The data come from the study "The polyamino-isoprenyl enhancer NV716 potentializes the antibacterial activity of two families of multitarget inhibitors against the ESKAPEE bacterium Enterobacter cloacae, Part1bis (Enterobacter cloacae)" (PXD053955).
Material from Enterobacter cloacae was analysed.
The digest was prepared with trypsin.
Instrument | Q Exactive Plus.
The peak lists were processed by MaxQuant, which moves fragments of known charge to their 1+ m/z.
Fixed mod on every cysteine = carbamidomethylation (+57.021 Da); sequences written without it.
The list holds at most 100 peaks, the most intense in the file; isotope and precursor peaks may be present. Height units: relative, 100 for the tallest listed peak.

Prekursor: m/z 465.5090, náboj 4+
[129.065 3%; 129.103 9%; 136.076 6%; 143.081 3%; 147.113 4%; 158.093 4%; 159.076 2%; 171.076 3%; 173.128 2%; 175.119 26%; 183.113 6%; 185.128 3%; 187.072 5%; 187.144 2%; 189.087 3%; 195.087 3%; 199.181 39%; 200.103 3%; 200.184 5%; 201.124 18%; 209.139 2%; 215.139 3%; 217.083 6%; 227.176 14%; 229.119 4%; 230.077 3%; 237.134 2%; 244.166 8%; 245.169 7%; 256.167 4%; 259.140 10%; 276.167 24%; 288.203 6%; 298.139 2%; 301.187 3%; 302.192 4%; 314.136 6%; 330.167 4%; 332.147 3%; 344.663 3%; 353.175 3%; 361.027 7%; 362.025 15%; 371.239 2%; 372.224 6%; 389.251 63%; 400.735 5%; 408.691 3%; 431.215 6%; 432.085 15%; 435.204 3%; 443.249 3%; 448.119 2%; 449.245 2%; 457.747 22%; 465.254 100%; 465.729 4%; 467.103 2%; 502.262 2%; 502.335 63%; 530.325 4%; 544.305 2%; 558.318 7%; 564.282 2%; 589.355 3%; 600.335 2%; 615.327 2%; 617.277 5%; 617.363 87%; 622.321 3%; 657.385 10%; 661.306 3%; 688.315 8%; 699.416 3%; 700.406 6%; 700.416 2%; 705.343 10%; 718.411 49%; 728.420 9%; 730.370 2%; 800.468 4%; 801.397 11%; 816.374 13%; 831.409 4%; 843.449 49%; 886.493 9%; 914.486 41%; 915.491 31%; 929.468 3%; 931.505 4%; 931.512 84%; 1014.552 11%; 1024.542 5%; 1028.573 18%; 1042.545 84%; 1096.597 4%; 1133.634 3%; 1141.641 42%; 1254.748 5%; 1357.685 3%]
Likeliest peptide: LIGHHVADAQVTDILTR [0.99]
Formula: C81H135N25O25
Monoisotopic mass: 1858.0061 Da
Matched intensity: 61%
Backbone bonds with an ion: 13 of 16
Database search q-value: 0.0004
Taxon: Enterobacter cloacae
Observed mass: 1858.007 Da
Residues whose order the peaks leave open: G3-H5
Assigned peaks:
| m/z | ion |
|---|---|
| 617.363 | y(5) |
| 1042.545 | b(10) |
| 389.251 | y(3) |
| 502.335 | y(4) |
| 718.411 | y(6) |
| 843.449 | b(8) |
| 914.486 | b(9) |
| 199.181 | a(2) |
| 915.491 | b(9) M+1 |
| 175.119 | y(1) |
| 276.167 | y(2) |
| 457.747 | b(9)^2+ |
| 201.124 | int(VT) |
| 227.176 | b(2) |
| 1014.552 | a(10) |
| 259.140 | y(2)-NH3 |
| 657.385 | b(6) |
| 886.493 | a(9) |
| 728.420 | b(7) |
| 558.318 | b(5) |
| 217.083 | int(TD) |
| 700.406 | y(6)-H2O |
| 372.224 | y(3)-NH3 |
| 431.215 | int(GHHV) |
| 183.113 | int(VT-H2O) |
| 1024.542 | b(10)-H2O |
| 200.184 | a(2) M+1 |
| 187.072 | int(AD) |
| 330.167 | int(TDI) |
| 229.119 | int(DI) |
| 530.325 | a(5) |
| 158.093 | y(1)-NH3 |
| 189.087 | int(TD-CO) |
| 332.147 | int(GHH) |
| 215.139 | int(LT) |
| 195.087 | int(GH) |
| 1357.685 | b(13) |
| 200.103 | int(AQ) |
| 443.249 | int(TDIL) |
| 600.335 | y(5)-NH3 |
| 173.128 | int(VT-CO) |
| 371.239 | y(3)-H2O |
| 209.139 | int(HV-CO) |
| 237.134 | int(HV) |
| 159.076 | int(AD-CO) |
| 187.144 | int(LT-CO) |